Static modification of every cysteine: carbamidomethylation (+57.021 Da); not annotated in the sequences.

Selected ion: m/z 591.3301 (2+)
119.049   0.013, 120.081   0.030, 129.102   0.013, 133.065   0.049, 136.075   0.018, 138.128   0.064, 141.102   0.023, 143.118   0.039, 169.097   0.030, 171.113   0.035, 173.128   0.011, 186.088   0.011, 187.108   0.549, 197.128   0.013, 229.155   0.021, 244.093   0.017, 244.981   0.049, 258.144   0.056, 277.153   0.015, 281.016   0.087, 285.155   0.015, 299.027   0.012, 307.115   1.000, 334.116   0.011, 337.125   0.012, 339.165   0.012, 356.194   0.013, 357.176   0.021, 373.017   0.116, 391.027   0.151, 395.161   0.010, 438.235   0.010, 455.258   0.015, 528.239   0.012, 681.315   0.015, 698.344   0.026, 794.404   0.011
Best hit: AVANVNEIIAPA
Certainty: near certain
Modifications: none
Precursor mass error: +0.4 ppm
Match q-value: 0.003
Specificity: one end was not made by the enzyme
Residues whose order the peaks leave open: A1-V2, A3-N4, N6-E7, P11-A12
Annotation: 187.108 y_2, 258.144 y_3, 143.118 a_2, 171.113 b_2, 169.097 y_2-18, 698.344 b_7, 357.176 int. NEI, 681.315 b_7-17, 455.258 b_5, 285.155 int. VAN, 356.194 b_4, 339.165 b_4-17, 794.404 b_8-17, 438.235 b_5-17

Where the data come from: The sample originates from Saccharomycopsis capsularis. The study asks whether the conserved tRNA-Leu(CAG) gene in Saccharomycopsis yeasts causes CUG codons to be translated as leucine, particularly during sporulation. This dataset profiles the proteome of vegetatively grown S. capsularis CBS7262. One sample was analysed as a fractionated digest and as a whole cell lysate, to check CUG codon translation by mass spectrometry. Protease: trypsin. MS instrument: Q Exactive | fragmentation: HCD.